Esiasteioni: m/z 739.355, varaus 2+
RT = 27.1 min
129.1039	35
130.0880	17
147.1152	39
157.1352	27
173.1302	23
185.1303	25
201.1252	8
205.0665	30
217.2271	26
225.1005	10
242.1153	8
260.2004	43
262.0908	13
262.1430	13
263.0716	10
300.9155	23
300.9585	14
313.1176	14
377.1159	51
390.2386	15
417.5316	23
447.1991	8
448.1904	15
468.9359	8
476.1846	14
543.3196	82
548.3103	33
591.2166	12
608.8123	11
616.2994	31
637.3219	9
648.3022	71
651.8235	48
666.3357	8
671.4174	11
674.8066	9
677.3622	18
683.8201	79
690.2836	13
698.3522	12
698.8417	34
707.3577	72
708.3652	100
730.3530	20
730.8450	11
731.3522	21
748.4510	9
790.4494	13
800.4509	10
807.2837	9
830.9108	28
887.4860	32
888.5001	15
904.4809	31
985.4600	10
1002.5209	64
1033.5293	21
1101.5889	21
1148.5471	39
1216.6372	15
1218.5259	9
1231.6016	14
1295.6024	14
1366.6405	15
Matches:
1. M(ox)GGDVDSEKPGEIK (99%)
Mods: oxidation on M1
Calculated mass: 1476.6766 Da
Intensity explained: 41%
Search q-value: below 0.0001
Protein's organism: Leuconostoc gasicomitatum
Observed mass: 1476.695 Da
Residues the ladder does not order: M1-G2, P10-E12
Peaks accounted for:
  543.3196 y5
  707.3577 precursor-64(2+)
  1002.5209 y9
  377.1159 b4
  260.2004 y2
  147.1152 y1
  129.1039 y1-18
  887.4860 y8
  205.0665 b2
  1101.5889 y10
  730.3530 precursor-18(2+)
  130.0880 y1-17
  448.1904 a5
  1216.6372 y11
  476.1846 b5
  313.1176 b4-64
  262.0908 b3
  591.2166 b6
  730.8450 precursor-17(2+)
  671.4174 y6
  608.8123 y11(2+)
  800.4509 y7
  1218.5259 b12
  637.3219 y12(2+)
  807.2837 b8

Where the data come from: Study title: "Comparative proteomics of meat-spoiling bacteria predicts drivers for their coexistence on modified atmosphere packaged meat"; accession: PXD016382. Conditions of this sample: material: bacterial cells; medium: meat simulation medium; time: exponential growth phase. The proteins were cleaved with trypsin. Fragmentation was carried out by HCD, with Q Exactive HF-X as the instrument.